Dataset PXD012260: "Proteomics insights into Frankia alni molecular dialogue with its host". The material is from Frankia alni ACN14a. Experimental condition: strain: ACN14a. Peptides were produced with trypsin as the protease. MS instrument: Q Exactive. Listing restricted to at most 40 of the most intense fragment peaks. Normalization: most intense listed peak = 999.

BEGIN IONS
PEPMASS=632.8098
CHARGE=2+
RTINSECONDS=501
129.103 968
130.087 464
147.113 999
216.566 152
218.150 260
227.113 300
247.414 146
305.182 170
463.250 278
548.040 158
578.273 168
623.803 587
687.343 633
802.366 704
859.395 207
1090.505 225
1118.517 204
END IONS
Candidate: SRLTGGDDGTSAK
Reliability: very high, 99%
Could also be: nothing close
Modifications: none
Chemical formula: C49H85N17O22
Share of listed intensity explained: 90%
Protein match: Geranylgeranyl hydrogenase (FRAAL1169, Q0RRI8)
Protein positions: 270-282
Observed mass: 1263.605 Da
Residues whose order the peaks leave open: S1-D7
Fragment ions: 129.103 is y1-18 | 130.087 is y1-17 | 147.113 is y1 | 218.150 is y2 | 227.113 is b2-17 | 305.182 is y3 | 463.250 is y5 | 578.273 is y6 | 623.803 is prec-18^2 | 687.343 is b7 | 802.366 is b8 | 859.395 is b9 | 1118.517 is b12